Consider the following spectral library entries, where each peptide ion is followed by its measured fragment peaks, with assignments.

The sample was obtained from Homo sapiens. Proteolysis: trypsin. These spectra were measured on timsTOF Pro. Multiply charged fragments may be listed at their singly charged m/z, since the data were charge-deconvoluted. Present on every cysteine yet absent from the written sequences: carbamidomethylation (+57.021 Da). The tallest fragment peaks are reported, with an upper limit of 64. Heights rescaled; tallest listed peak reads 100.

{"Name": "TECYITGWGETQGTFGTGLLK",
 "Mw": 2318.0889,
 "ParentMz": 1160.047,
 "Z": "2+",
 "peak_list": [[317.216,6.9],[391.130,9.2,"b3"],[430.298,8.6,"y4"],[503.218,6.8],[503.301,5.7],[526.195,3.9,"a4"],[531.191,6.0],[531.346,4.3,"y5"],[537.184,3.0],[554.186,21.2,"b4"],[588.206,3.0],[588.377,13.8,"y6"],[603.231,3.0],[639.279,11.0,"a5"],[649.266,7.6,"b5-H2O"],[666.276,3.6],[667.279,24.4,"b5"],[688.245,3.8],[728.350,4.5],[730.421,5.1],[737.450,5.3],[750.312,6.2,"b6-H2O"],[768.328,15.7,"b6"],[780.419,3.3],[783.337,3.8],[798.353,3.6],[807.333,5.2,"b7-H2O"],[825.338,5.0,"b7"],[826.459,3.3],[836.492,3.4,"y8"],[883.455,3.5,"y17++"],[893.513,8.1,"y9"],[902.404,3.2],[909.370,5.5],[911.394,3.9],[939.439,3.7],[986.538,6.0],[1011.425,21.2,"b8"],[1021.572,9.2,"y10"],[1025.369,3.5],[1036.005,4.5,"y19-H2O++"],[1045.013,3.3,"y19++"],[1077.389,3.1],[1079.895,3.4],[1089.437,3.3],[1104.033,4.9],[1115.569,4.3],[1122.614,8.3,"y11"],[1133.958,3.0],[1162.136,3.8],[1162.569,3.4],[1208.352,3.3],[1252.674,4.1],[1298.534,3.2,"b11"],[1308.680,19.3,"y13"],[1495.746,3.7],[1551.773,6.1,"y15"],[1819.802,11.6],[1927.939,4.2],[2090.011,5.7],[2301.070,8.7],[2304.049,6.1],[2317.146,10.6],[2321.081,100.0]]}
Certainty: confident, 99%

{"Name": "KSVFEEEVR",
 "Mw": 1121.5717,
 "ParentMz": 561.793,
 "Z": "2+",
 "peak_list": [[242.108,2.4],[263.154,1.5],[274.186,4.6,"y2"],[277.112,1.6],[280.180,1.5],[285.187,3.3],[315.207,2.7,"b3"],[328.113,1.5],[337.151,4.3],[373.134,1.5],[389.151,1.5],[397.166,1.6],[398.259,2.7],[403.225,2.2,"y3"],[405.202,3.1],[426.705,1.5],[432.209,2.6],[440.235,4.0],[446.758,1.8],[450.243,3.4],[498.772,2.1],[509.190,2.7],[511.686,1.8],[512.246,5.8],[516.248,2.9],[518.284,8.7],[521.269,2.4],[532.267,3.4,"y4"],[535.207,4.2,"int(FEEE)"],[539.284,2.0],[587.298,3.4],[590.250,1.6],[615.237,1.8],[647.326,3.4],[658.341,13.8],[661.319,16.8,"y5"],[724.354,2.2],[734.360,17.0],[756.038,1.5],[766.407,2.5],[767.276,1.6],[771.425,8.1],[777.432,1.5],[778.307,2.8],[790.362,2.3,"y6-H2O"],[808.384,52.9,"y6"],[821.405,2.2,"a7"],[849.405,6.2,"b7"],[873.425,1.5],[881.455,6.0],[907.453,31.0,"y7"],[909.404,2.0],[910.462,4.1],[926.441,2.5],[957.464,1.6],[976.463,4.5,"y8-H2O"],[994.486,68.5,"y8"],[1004.474,3.3],[1026.460,3.2],[1088.536,6.1],[1105.561,22.2],[1122.578,100.0,"prec"],[1256.617,2.2],[1796.967,4.2]]}
Certainty: confident, 99%

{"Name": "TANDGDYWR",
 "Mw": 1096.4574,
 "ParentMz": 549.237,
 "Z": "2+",
 "peak_list": [[252.091,6.0],[258.101,4.7],[272.174,8.4],[286.110,6.1],[340.686,4.7],[358.026,4.7],[359.181,6.1],[361.193,13.1],[379.137,4.8],[402.157,9.0],[410.228,7.2],[414.208,5.6],[423.237,8.0],[425.663,5.4],[438.749,5.3],[440.260,13.5],[474.283,10.7],[489.247,6.8],[490.238,5.7],[498.232,13.0],[524.263,23.0,"y3"],[531.711,6.6],[532.734,9.3],[533.221,7.6],[535.310,8.3],[541.743,7.8],[544.327,8.0],[561.316,27.7],[589.245,5.2],[590.290,12.6],[610.293,5.5],[622.266,8.9,"y4-NH3"],[626.221,6.3],[632.378,5.1],[641.310,7.0],[652.326,9.5],[655.351,9.4],[673.360,22.4],[683.313,6.8],[690.354,8.6],[696.312,48.8,"y5"],[698.369,30.7],[708.333,8.2],[713.397,29.7],[737.369,5.3],[739.283,6.6],[779.426,10.0],[781.403,9.3],[787.413,77.5],[794.397,9.1],[803.373,5.8],[804.451,5.0],[811.338,41.8,"y6"],[813.403,10.2],[839.433,10.8],[887.459,15.9],[897.452,13.6],[925.383,100.0,"y7"],[968.489,8.7],[984.462,22.2],[996.422,14.1,"y8"],[1079.508,10.5],[1097.526,22.9],[1099.492,98.0]]}
Certainty: confident, 99%

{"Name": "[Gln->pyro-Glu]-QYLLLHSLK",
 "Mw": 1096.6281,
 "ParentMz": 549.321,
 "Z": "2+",
 "peak_list": [[219.146,8.7],[223.156,7.0,"int(LH-CO)"],[247.105,7.7,"a2"],[251.151,6.7,"int(LH)"],[260.199,6.8,"y2"],[261.828,1.9],[275.104,4.5,"b2"],[275.283,1.4],[288.128,1.9],[320.173,14.3,"int(LHS-H2O)"],[338.182,17.0,"int(LHS)"],[345.908,3.0],[347.229,31.1,"y3"],[360.189,8.8,"a3"],[366.182,3.6],[388.188,40.5,"b3"],[412.277,12.2,"y7++"],[412.775,14.4],[423.268,6.8],[433.251,14.7],[436.252,6.0],[449.315,5.3],[451.268,19.0,"int(LLHS)"],[466.283,4.6,"y4-H2O"],[483.899,1.6],[484.289,39.6,"y4"],[487.301,4.0],[501.275,23.2,"b4"],[518.348,2.3],[536.341,6.3],[564.355,11.2],[579.371,8.1,"y5-H2O"],[597.371,100.0,"y5"],[615.358,6.6],[636.374,1.6],[650.434,3.3],[654.411,8.4],[677.456,3.9],[710.456,54.0,"y6"],[723.428,8.1],[752.425,6.0],[805.434,2.7],[811.759,3.6],[820.430,8.2,"b7-H2O"],[823.548,7.2,"y7"],[833.519,4.1],[838.439,17.8,"b7"],[840.459,1.6],[1097.638,37.3,"prec"],[1197.632,3.4]]}
Certainty: confident, 99%